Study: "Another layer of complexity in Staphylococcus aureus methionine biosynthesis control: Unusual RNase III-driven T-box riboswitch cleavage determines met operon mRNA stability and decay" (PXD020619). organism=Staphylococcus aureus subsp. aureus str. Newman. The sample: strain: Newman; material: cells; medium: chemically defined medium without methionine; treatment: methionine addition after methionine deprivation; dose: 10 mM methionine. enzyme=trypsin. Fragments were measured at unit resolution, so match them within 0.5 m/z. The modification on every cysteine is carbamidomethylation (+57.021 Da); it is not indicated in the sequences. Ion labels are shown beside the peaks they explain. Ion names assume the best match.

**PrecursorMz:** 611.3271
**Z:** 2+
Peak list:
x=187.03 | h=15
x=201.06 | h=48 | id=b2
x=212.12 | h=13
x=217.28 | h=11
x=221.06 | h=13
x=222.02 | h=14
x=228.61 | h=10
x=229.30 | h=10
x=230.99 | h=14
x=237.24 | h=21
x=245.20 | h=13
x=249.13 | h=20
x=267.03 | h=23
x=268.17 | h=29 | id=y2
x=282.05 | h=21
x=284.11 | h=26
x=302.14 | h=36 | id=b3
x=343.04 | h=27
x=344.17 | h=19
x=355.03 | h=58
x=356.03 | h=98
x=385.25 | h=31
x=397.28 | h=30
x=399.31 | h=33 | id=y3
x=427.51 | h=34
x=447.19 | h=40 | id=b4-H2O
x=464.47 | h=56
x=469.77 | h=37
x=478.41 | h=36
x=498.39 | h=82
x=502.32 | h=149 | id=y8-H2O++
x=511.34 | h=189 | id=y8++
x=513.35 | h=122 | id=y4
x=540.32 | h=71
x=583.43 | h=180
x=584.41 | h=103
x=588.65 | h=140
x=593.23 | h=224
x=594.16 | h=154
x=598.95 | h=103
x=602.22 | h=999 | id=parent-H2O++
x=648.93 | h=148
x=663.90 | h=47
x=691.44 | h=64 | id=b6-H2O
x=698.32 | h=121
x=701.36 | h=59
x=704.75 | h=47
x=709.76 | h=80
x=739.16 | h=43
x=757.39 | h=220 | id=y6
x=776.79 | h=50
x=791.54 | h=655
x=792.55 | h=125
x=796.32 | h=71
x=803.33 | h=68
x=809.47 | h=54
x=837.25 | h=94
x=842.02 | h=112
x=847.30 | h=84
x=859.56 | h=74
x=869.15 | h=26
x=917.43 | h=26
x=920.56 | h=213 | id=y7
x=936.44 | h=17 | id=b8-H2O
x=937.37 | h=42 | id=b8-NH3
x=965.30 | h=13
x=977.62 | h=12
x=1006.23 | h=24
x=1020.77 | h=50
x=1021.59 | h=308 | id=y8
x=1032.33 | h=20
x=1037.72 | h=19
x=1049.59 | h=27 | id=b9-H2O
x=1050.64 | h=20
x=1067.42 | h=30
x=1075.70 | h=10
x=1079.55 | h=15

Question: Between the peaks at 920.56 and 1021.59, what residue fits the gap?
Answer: Measured gap 101.03 versus residue mass 101.05: a match to threonine (T).

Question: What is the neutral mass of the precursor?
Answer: (m/z − 1.00728) × 2 = 1220.640 Da.

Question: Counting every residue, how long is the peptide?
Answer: Peptide length = 10 residues.

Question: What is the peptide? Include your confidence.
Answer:
1) SLTYMLNMLK(+8) | confident

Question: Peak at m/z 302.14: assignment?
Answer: At m/z 302.14: b3, corresponding to the first 3 residues (SLT), charge 1+.

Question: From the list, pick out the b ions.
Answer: b2 and b3.

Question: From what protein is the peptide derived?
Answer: Uncharacterized protein (NWMN_2209, A0A0H3KEM7), residues 142 to 151.

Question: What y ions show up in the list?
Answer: y2, y3, y4, y6, y7 and y8.